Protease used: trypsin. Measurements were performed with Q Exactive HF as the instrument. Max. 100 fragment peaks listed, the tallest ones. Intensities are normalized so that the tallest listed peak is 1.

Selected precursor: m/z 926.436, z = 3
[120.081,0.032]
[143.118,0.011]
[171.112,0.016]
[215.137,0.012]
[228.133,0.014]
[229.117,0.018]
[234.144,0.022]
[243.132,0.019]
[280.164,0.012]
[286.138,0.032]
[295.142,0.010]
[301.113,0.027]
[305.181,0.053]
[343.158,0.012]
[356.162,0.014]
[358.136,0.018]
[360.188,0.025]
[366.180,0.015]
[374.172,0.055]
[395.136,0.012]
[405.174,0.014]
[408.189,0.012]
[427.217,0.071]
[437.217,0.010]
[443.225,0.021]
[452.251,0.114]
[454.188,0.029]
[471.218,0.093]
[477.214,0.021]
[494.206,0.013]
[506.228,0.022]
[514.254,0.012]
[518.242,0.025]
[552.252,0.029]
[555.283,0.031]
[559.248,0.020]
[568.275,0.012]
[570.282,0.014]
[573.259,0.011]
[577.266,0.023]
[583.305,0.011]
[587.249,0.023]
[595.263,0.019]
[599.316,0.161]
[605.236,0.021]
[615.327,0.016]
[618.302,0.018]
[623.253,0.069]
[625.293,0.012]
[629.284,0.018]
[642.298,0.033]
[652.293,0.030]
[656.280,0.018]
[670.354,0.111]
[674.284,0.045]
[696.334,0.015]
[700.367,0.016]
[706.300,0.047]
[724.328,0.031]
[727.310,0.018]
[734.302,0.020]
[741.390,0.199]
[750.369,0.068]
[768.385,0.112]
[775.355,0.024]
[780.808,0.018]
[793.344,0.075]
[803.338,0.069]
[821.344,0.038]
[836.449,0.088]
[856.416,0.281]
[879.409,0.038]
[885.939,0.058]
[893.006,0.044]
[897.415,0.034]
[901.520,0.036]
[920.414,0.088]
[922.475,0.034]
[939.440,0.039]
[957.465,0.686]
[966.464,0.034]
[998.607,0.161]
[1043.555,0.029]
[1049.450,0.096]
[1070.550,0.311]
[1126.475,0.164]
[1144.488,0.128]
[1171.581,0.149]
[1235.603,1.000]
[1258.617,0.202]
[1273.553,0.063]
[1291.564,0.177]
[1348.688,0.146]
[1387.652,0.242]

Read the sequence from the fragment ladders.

For precursor m/z 926.436 and charge 3+: neutral mass 2776.286 Da.

The y ladder begins at 19.018 (water plus a proton) and is read from the C-terminus:
y2 234.144: +215.126 = a gap, perhaps K + S
y3 305.181: +71.037 = A
y4 452.251: +147.070 = F
y5 599.316: +147.065 = F
y6 670.354: +71.038 = A
y7 741.390: +71.036 = A
y8 856.416: +115.026 = D
y9 957.465: +101.049 = T
y10 1070.550: +113.085 = L/I
y11 1171.581: +101.031 = T
y12 1258.617: +87.036 = S
y13 1387.652: +129.035 = E
How far from the last y ion to MH+? 1389.64 = an unresolved gap

b fragments, read from the N-terminus, starting with one proton (1.007):
b2 171.112: +170.105 = a gap, perhaps A + V, or G + L/I
b3 286.138: +115.026 = maybe D
b4 343.158: +57.020 = G
b5 471.218: +128.060 = Q
b6 568.275: +97.057 = P
b8 768.385: +200.110 = a gap, perhaps L/I + S, or T + V
b ion 1144.488: +376.103 = an unresolved gap
b ion 1291.564: +147.076 = F

Joining the ladders at b 1291.564 and y 1387.652: 99.08 = V

Result: (170.105 Da)(115.026 Da)GQP(200.110 Da)(376.103 Da)FVESTLTDAAFFA(215.126 Da), incomplete where a mass is shown. I and L are not distinguished.

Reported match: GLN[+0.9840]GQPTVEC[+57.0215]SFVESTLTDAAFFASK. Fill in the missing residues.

GL weighs 170.106, for the gap of 170.105.
N[+0.9840] weighs 115.027, for the gap of 115.026.
TV weighs 200.116, for the gap of 200.110.
EC[+57.0215]S weighs 376.105, for the gap of 376.103.
SK weighs 215.127, for the gap of 215.126.
The whole peptide comes to 2776.290 Da, against 2776.286 measured.

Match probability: 98%
What each peak is: {"imm(F)": 120.081, "a2": 143.118, "b2": 171.112, "int. TL": 215.137, "int. LN[+0.9840]": 229.117, "y2": 234.144, "b3": 286.138, "int. FF": 295.142, "int. N[+0.9840]GQ": 301.113, "y3": 305.181, "b4": 343.158, "int. AFF": 366.180, "int. C[+57.0215]SF": 395.136, "int. DAAF": 405.174, "int. PTVE": 427.217, "int. AAFF": 437.217, "a5": 443.225, "y4": 452.251, "b5-NH3": 454.188, "b5": 471.218, "int. C[+57.0215]SFV": 494.206, "b6": 568.275, "int. PTVEC[+57.0215]": 587.249, "y5": 599.316, "b7-NH3": 652.293, "y6": 670.354, "y7": 741.390, "b8-H2O": 750.369, "b8": 768.385, "y8": 856.416, "b9-H2O": 879.409, "y9": 957.465, "y10": 1070.550, "b11-H2O": 1126.475, "b11": 1144.488, "y11": 1171.581, "y12": 1258.617, "b12-H2O": 1273.553, "b12": 1291.564, "y13": 1387.652}